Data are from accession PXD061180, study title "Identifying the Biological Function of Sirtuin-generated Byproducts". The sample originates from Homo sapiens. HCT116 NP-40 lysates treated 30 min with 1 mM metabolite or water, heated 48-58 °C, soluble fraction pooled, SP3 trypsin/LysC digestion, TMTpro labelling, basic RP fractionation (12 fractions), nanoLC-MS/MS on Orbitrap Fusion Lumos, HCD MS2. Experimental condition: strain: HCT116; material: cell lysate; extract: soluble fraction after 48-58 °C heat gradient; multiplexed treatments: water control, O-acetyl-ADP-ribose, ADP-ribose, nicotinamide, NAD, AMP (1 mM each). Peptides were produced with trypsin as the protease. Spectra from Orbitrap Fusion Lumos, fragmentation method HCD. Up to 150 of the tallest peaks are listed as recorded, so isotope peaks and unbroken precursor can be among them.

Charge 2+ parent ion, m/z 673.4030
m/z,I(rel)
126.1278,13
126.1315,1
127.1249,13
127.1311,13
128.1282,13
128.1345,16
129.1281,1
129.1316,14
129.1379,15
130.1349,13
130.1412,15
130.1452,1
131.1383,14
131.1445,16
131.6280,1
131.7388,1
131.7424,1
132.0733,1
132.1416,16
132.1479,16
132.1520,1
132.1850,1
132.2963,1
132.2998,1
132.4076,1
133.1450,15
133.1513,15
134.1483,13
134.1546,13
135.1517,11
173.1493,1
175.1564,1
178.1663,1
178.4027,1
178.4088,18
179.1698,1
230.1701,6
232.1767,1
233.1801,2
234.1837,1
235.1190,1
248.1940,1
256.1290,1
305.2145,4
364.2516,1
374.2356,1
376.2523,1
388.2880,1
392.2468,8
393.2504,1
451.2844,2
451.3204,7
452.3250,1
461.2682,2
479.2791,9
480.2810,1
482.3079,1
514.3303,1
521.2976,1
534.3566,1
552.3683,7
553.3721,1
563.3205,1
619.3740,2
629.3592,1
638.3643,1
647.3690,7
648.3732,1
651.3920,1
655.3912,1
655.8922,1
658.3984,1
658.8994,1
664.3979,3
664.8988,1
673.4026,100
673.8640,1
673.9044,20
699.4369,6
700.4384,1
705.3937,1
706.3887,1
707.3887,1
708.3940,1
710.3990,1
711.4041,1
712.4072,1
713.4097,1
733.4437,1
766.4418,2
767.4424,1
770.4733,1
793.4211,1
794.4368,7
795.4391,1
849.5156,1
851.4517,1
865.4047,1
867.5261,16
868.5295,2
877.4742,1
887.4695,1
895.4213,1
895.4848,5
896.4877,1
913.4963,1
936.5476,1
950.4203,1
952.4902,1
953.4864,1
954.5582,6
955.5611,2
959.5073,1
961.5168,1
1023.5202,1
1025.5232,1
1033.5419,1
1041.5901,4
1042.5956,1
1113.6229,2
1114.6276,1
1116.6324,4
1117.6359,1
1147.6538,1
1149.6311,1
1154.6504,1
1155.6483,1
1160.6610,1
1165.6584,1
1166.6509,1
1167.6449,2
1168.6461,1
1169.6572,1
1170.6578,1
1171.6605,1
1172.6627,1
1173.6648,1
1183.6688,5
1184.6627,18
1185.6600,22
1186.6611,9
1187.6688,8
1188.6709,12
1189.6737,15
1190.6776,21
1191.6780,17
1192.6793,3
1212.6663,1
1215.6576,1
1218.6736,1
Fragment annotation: 126.1278 [reporter], 126.1315 [reporter], 127.1249 [reporter], 127.1311 [reporter], 128.1282 [reporter], 128.1345 [reporter], 129.1281 [reporter], 129.1316 [reporter], 129.1379 [reporter], 130.1349 [reporter], 130.1412 [reporter], 130.1452 [reporter], 131.1383 [reporter], 131.1445 [reporter], 132.1416 [reporter], 132.1479 [reporter], 132.1520 [reporter], 133.1450 [reporter], 133.1513 [reporter], 134.1483 [reporter], 134.1546 [reporter], 135.1517 [reporter], 256.1290 [SPA internal], 305.2145 [intact tag], 364.2516 [a1], 392.2468 [b1], 393.2504 [b1 M+1], 451.2844 [a2], 451.3204 [y1], 452.3250 [y1 M+1], 461.2682 [b2-H2O], 479.2791 [b2], 480.2810 [b2 M+1], 534.3566 [y2-H2O], 552.3683 [y2], 553.3721 [y2 M+1], 619.3740 [a4], 629.3592 [b4-H2O], 647.3690 [b4], 648.3732 [b4 M+1], 664.3979 [p-H2O²⁺], 664.8988 [p-H2O²⁺ M+1], 673.4026 [p²⁺], 673.9044 [p²⁺ M+1], 699.4369 [y3], 700.4384 [y3 M+1], 766.4418 [a5], 767.4424 [a5 M+1], 770.4733 [y4], 794.4368 [b5], 795.4391 [b5 M+1], 849.5156 [y5-H2O], 867.5261 [y5], 868.5295 [y5 M+1], 877.4742 [b6-H2O], 895.4848 [b6], 896.4877 [b6 M+1], 936.5476 [y6-H2O], 954.5582 [y6], 955.5611 [y6 M+1]
Proposed peptide: (+304.21)-SSPAFTK(+304.21)
ID confidence: very high, 99%
Formula: C49[13C]14H102N10[15N]4O17; Theoretical neutral mass: 1344.7898 Da; Mass error: +1.2 ppm; Cleavages seen: 6 of 6; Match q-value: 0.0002; Taxon: Homo sapiens